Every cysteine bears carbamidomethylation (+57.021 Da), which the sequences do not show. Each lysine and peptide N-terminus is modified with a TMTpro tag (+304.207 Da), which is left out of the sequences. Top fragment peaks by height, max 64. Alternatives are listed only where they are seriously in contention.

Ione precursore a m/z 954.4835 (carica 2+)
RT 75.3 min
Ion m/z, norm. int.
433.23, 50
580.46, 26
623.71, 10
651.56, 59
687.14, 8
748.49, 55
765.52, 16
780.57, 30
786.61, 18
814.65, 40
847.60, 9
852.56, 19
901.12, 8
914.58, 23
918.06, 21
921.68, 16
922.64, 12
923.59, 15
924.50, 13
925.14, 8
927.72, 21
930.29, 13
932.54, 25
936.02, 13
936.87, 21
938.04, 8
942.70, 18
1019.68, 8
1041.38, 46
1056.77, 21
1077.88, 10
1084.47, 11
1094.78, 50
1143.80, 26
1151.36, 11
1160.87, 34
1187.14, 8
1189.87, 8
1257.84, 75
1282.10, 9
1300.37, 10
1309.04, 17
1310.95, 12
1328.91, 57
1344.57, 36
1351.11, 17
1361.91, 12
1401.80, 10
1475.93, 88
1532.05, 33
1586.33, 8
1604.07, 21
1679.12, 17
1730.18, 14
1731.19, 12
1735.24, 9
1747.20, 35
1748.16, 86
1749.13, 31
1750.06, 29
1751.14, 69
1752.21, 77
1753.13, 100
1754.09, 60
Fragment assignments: {"y12+": 1475.93, "y10+": 1257.84, "b3+": 651.56, "y11+": 1328.91, "y9+": 1094.78, "b4+": 814.65, "b10+": 1532.05, "b7+": 1143.80, "b2+": 580.46, "b6+": 1056.77, "y7+": 852.56, "a4+": 786.61, "b5+": 942.70, "y6+": 765.52, "b8+": 1361.91, "b9-NH3+": 1401.80, "a3+": 623.71}
Interpretation: QFAYQNSW(+31.99)GLTTR, 90%
Chemical formula: C79[13C]7H127N21[15N]2O26; Calculated mass: 1906.9498 Da; Mass error: +1.4 ppm; Share of listed intensity explained: 33%; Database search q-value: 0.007; Source protein: Bifunctional glutamate/proline--tRNA ligase (EPRS1, P07814); Protein's organism: Homo sapiens; Precursor neutral mass: 1906.952 Da

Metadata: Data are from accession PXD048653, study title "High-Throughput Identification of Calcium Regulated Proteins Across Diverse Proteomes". Biological source: Homo sapiens. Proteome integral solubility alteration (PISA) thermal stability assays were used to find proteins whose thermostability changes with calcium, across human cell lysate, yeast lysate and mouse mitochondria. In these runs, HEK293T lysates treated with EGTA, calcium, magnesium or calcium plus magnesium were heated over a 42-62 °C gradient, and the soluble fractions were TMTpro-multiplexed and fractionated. Recorded for this sample: strain: HEK293T; material: cell lysate, soluble fraction after heating; treatment: thermal gradient 42-62 °C (PISA). Digestion was done with trypsin. The instrument was Orbitrap Eclipse, and the fragmentation method was CID. Low-resolution MS/MS; allow 0.5 m/z on fragment masses.